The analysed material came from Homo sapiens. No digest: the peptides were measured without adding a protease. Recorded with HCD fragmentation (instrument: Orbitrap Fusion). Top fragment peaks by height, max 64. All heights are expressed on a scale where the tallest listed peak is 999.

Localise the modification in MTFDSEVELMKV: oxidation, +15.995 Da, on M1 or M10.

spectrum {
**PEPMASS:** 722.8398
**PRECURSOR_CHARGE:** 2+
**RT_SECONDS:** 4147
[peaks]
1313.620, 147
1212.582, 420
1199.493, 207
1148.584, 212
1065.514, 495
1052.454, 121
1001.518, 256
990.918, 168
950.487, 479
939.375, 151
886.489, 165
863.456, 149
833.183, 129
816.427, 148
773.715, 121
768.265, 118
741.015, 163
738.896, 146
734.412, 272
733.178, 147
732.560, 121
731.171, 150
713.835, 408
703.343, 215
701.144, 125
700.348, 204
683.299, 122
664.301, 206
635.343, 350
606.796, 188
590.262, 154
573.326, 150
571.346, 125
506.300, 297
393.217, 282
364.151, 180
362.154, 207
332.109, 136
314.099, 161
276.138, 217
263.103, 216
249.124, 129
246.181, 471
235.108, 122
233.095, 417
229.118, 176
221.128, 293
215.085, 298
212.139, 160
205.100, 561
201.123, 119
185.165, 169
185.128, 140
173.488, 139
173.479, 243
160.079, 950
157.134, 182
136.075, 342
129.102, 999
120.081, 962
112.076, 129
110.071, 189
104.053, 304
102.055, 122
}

M10 is the modified position, so the peptide reads MTFDSEVELM[Oxidation]KV. When tested against y8+ at 950.487, y9+ at 1065.514 and y10+ at 1212.582, the placement at M10 holds and the placement at M1 does not.

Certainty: firm
Peak annotations: 102.055 [immonium E]; 104.053 [immonium M]; 120.081 [immonium F]; 201.123 [int(EV-CO)]; 205.100 [a2+]; 215.085 [b2-H2O+]; 221.128 [int(TF-CO)]; 229.118 [int(EV)]; 233.095 [b2+]; 235.108 [int(FD-CO)]; 246.181 [y2+]; 249.124 [int(TF)]; 263.103 [int(FD)]; 276.138 [int(M[Oxidation]K)]; 314.099 [int(DSE-H2O)]; 332.109 [int(DSE)]; 362.154 [b3-H2O+]; 364.151 [int(TFD)]; 393.217 [y3+]; 506.300 [y4+]; 571.346 [y5-CH4SO+]; 606.796 [y10++]; 635.343 [y5+]; 664.301 [b11++]; 713.835 [precursor-H2O++]; 734.412 [y6+]; 863.456 [y7+]; 886.489 [y8-CH4SO+]; 939.375 [b8+]; 950.487 [y8+]; 1001.518 [y9-CH4SO+]; 1052.454 [b9+]; 1065.514 [y9+]; 1148.584 [y10-CH4SO+]; 1199.493 [b10+]; 1212.582 [y10+]; 1313.620 [y11+]